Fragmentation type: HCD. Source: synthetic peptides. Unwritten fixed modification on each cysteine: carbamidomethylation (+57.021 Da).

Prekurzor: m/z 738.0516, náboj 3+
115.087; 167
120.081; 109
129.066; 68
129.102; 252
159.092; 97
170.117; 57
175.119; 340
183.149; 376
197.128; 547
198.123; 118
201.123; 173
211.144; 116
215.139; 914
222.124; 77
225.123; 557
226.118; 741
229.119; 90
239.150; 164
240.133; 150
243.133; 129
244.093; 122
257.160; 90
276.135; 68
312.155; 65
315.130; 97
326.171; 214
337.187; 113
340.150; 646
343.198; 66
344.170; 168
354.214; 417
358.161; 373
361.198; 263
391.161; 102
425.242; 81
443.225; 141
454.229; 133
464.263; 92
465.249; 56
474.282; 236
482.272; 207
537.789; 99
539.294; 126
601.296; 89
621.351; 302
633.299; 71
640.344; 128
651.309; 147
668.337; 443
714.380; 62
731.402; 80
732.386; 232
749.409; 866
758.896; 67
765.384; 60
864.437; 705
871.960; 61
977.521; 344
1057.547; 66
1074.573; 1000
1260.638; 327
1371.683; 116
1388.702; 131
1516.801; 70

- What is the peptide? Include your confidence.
  ELDLPQKQGEPLDQFLWR (prob. 99%)

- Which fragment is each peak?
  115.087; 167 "unassigned"
120.081; 109 "F immonium"
129.066; 68 "unassigned"
129.102; 252 "unassigned"
159.092; 97 "W immonium"
170.117; 57 "unassigned"
175.119; 340 "y1"
183.149; 376 "internal LP-CO"
197.128; 547 "unassigned"
198.123; 118 "internal PQ-CO"
201.123; 173 "internal LD-CO"
211.144; 116 "internal LP"
215.139; 914 "a2"
222.124; 77 "unassigned"
225.123; 557 "b2-H2O"
226.118; 741 "internal PQ"
229.119; 90 "internal LD"
239.150; 164 "unassigned"
240.133; 150 "unassigned"
243.133; 129 "b2"
244.093; 122 "internal DQ"
257.160; 90 "internal QK"
276.135; 68 "internal QF"
312.155; 65 "unassigned"
315.130; 97 "internal QGE"
326.171; 214 "internal DLP"
337.187; 113 "unassigned"
340.150; 646 "b3-H2O"
343.198; 66 "unassigned"
344.170; 168 "y2-NH3"
354.214; 417 "internal PQK"
358.161; 373 "b3"
361.198; 263 "y2"
391.161; 102 "internal DQF"
425.242; 81 "unassigned"
443.225; 141 "internal KQGE"
454.229; 133 "internal DLPQ"
464.263; 92 "unassigned"
465.249; 56 "unassigned"
474.282; 236 "y3"
482.272; 207 "internal PQKQ"
537.789; 99 "y8++"
539.294; 126 "internal PQKQG"
601.296; 89 "internal PLDQF"
621.351; 302 "y4"
633.299; 71 "unassigned"
640.344; 128 "unassigned"
651.309; 147 "unassigned"
668.337; 443 "internal PQKQGE"
714.380; 62 "internal PLDQFL"
731.402; 80 "unassigned"
732.386; 232 "unassigned"
749.409; 866 "y5"
758.896; 67 "y12++"
765.384; 60 "unassigned"
864.437; 705 "y6"
871.960; 61 "unassigned"
977.521; 344 "y7"
1057.547; 66 "y8-NH3"
1074.573; 1000 "y8"
1260.638; 327 "y10"
1371.683; 116 "unassigned"
1388.702; 131 "y11"
1516.801; 70 "y12"

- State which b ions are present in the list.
  b2 and b3.

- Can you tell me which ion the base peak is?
  The ion observed at m/z 1074.573 is y8. It represents the last 8 residues (PLDQFLWR), charge 1+.